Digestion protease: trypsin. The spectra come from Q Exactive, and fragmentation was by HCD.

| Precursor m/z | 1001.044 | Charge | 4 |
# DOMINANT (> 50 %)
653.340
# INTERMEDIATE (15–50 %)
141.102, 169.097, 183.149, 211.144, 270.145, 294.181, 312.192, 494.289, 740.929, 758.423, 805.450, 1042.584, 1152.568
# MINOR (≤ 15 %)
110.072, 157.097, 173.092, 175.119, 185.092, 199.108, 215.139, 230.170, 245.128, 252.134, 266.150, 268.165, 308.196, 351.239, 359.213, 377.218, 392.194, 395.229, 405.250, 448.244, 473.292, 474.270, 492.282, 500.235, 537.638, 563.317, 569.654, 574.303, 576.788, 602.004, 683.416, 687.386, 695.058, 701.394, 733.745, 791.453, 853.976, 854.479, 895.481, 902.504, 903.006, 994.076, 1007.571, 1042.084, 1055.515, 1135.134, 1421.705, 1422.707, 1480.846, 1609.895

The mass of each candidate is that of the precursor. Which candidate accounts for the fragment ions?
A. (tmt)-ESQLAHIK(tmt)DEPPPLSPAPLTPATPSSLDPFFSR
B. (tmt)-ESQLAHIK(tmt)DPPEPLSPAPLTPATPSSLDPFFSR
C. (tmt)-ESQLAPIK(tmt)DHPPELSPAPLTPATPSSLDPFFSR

Best fit: A
For the b and y ions, the match counts are 24 for A, 20 for B and 12 for C.

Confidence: 0.99
Matched peaks:
175.119	y1+
653.340	y5+
1055.515	y9+
1152.568	y10+
576.788	y10++
1421.705	y13+
359.213	b1+
574.303	b3+
687.386	b4+
758.423	b5+
895.481	b6+
448.244	b6++
683.416	b8++
1480.846	b9+
740.929	b9++
494.289	b9+++
1609.895	b10+
805.450	b10++
853.976	b11++
569.654	b11+++
902.504	b12++
602.004	b12+++
1007.571	b14++
1135.134	b17++
392.194	y3-NH3+
1042.084	b15-H2O++
141.102	internal PA-CO
157.097	internal SP-CO
169.097	internal PA
173.092	internal AT
183.149	internal PL-CO
185.092	internal SP
199.108	internal TP
211.144	internal PL
215.139	internal LT
245.128	internal PF
252.134	internal TPA-H2O
266.150	internal PAP
270.145	internal TPA
294.181	internal PLT-H2O
308.196	internal PPL
312.192	internal PLT
395.229	internal PPLS
405.250	internal PPPL
473.292	internal K(tmt)D
492.282	internal PPPLS
500.235	internal PSSLD
563.317	internal PPLSPA
110.072	imm. H
230.170	tag ion
854.479	b11++ M+1
903.006	b12++ M+1
1042.584	b15-H2O++ M+1
1422.707	y13+ M+1